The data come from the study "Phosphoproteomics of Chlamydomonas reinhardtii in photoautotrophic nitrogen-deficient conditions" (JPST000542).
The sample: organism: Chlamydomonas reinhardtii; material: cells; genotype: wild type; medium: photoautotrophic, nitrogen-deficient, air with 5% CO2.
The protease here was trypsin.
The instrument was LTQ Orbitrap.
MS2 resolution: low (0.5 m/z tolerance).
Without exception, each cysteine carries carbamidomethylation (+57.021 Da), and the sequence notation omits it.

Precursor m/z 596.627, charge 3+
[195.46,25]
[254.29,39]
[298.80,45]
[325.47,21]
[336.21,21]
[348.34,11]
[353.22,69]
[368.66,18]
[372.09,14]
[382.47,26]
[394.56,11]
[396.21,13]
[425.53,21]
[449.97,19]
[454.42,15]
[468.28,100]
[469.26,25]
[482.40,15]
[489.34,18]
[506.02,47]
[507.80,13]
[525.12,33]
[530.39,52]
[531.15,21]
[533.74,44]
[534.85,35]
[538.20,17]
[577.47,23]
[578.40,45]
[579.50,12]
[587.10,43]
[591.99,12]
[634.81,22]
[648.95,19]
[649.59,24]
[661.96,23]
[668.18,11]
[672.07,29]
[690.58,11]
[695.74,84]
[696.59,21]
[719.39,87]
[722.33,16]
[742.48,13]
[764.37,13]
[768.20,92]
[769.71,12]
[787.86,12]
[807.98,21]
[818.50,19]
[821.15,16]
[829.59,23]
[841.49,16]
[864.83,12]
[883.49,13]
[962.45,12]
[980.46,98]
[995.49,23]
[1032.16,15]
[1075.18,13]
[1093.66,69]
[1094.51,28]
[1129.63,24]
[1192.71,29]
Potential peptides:
1) RPGT(ph)DDEEIVPVRPK - near certain, 99%
Modified residues: phosphorylation on T4
Formula: C73H123N22O28P
Explained intensity: 34%
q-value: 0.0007
Precursor neutral mass: 1786.859 Da
Order not shown by the fragments: R1-P2, G3-T4, P11-K15
Fragment matches:
m/z 254.29: b2
m/z 298.80: y5(2+)
m/z 382.47: y3-H2O
m/z 533.74: y9(2+)
m/z 648.95: y11(2+)
m/z 690.58: y12-H3PO4(2+)
m/z 695.74: y6
m/z 696.59: y6+i
m/z 722.33: b6
m/z 768.20: y13(2+)
m/z 980.46: b8
m/z 1093.66: b9
m/z 1094.51: b9+i
m/z 1192.71: b10